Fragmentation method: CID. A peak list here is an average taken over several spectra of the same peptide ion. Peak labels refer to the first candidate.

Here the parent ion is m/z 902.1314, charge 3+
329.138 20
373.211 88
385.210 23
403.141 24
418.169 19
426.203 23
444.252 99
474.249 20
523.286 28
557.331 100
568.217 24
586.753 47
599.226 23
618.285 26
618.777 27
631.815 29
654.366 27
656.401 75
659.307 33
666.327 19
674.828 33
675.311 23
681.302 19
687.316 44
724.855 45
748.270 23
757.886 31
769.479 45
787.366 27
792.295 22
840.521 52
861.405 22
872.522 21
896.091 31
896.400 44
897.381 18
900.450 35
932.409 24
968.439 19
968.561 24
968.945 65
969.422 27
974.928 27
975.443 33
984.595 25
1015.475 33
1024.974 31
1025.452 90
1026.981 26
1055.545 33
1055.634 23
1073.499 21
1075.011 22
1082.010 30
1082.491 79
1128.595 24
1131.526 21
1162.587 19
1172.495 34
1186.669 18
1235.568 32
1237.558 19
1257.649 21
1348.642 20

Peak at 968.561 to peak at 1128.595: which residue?
Gap: 160.034 | Match: cysteine (C) with carbamidomethylation | Residue mass: 160.031

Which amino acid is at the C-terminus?
Arginine, i.e. R.

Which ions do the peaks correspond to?
373.211 y(3) +PTR; 444.252 y(4) +A; 557.331 y(5) +L; 656.401 y(6) +V; 769.479 y(7) +L; 840.521 y(8) +A; 968.561 y(9) +Q; 1128.595 y(10) +C(+57.02); 1257.649 y(11) +E; 418.169 b(4); 659.307 b(6) +LQ; 787.366 b(7) +Q; 900.450 b(8) +L; 1015.475 b(9) +D; 1235.568 b(11) +YG; 1348.642 b(12) +L

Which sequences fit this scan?
#1 C(+57.02)SGILQQLDYGLVEC(+57.02)QALVLAPTR, 0.99

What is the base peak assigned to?
The m/z 557.331 peak is y(5), meaning the last 5 residues (LAPTR), charge 1+.